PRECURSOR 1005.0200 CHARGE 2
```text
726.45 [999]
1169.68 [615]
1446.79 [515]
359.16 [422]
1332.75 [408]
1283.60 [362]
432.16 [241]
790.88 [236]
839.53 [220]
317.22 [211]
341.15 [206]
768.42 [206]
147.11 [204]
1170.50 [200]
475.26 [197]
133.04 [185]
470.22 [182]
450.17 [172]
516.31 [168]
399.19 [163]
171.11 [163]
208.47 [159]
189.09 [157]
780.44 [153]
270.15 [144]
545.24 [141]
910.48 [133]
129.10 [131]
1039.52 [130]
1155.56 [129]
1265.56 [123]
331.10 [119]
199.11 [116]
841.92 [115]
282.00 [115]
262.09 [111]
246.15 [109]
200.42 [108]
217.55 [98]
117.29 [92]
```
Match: STC(+57.02)TINYSKDLPLAQGIK [99%]
PTMs: carbamidomethylation on C3
Chemical formula: C87H145N23O29S
Calculated monoisotopic mass: 2008.0299 Da
Bond coverage: 10 of 17
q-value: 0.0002
Source protein: Alpha-aminoadipic semialdehyde dehydrogenase (ALDH7A1, P49419)
Residues: 520-537
Taxon: Homo sapiens
Measured neutral mass: 2008.025 Da
Residues the ladder does not order: S1-T2, C3-T4, S8-D10, P12-L13, A14-Q15, G16-I17
Identified fragments: [(726.45, "y7"), (1169.68, "y11"), (1446.79, "y13"), (1332.75, "y12"), (1283.60, "b11"), (432.16, "b4-H2O"), (839.53, "y8"), (317.22, "y3"), (147.11, "y1"), (1170.50, "b10"), (133.04, "imm. C(cam)"), (450.17, "b4"), (516.31, "y5"), (171.11, "int GI"), (189.09, "b2"), (780.44, "y14²⁺"), (545.24, "b5-H2O"), (129.10, "y1-H2O"), (1265.56, "b11-H2O"), (331.10, "b3-H2O"), (262.09, "int TC(+57.02)")]

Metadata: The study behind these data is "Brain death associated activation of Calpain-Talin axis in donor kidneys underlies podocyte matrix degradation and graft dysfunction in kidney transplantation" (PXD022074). The origin of the sample is Homo sapiens. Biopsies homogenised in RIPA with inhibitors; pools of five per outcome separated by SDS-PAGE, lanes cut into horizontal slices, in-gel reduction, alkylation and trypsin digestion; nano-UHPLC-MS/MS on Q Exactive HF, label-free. enzyme=trypsin. Instrument: Q Exactive HF.